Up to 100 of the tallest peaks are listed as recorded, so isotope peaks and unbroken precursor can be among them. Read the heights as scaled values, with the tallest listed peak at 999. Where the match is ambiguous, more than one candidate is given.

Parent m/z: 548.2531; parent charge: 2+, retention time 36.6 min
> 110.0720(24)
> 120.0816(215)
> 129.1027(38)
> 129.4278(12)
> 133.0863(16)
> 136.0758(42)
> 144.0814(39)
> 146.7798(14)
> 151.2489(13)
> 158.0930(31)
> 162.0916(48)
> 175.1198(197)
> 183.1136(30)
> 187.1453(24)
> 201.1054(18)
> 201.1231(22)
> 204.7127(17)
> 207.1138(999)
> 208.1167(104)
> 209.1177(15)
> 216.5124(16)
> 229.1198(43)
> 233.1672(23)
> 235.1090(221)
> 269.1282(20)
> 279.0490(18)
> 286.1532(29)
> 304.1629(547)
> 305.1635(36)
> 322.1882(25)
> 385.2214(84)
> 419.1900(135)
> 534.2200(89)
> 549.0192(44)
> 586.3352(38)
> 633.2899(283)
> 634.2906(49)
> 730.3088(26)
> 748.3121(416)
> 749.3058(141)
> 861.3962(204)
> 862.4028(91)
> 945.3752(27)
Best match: SFIDVDDER
ID confidence: 99%
Calculated monoisotopic mass: 1094.4880 Da
Error: +3.3 ppm
Backbone bonds with an ion: 7 of 8
From protein: Histone acetyltransferase type B catalytic subunit (HAT1, O14929)
Species: Homo sapiens
Order taken from the database: S1-F2
Annotated peaks: a2 (207.1138); y2 (304.1629); y6 (748.3121); y5 (633.2899); b2 (235.1090); imm(F) (120.0816); y7 (861.3962); y1 (175.1198); y3 (419.1900); a2 M+1 (208.1167); y7 M+1 (862.4028); y4 (534.2200); y5 M+1 (634.2906); int ID (229.1198); y2 M+1 (305.1635); y1-NH3 (158.0930); y2-H2O (286.1532); y6-H2O (730.3088); int ID-CO (201.1231); a2 M+2 (209.1177)

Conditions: This sample is of Homo sapiens origin. Method used for fragmentation: HCD.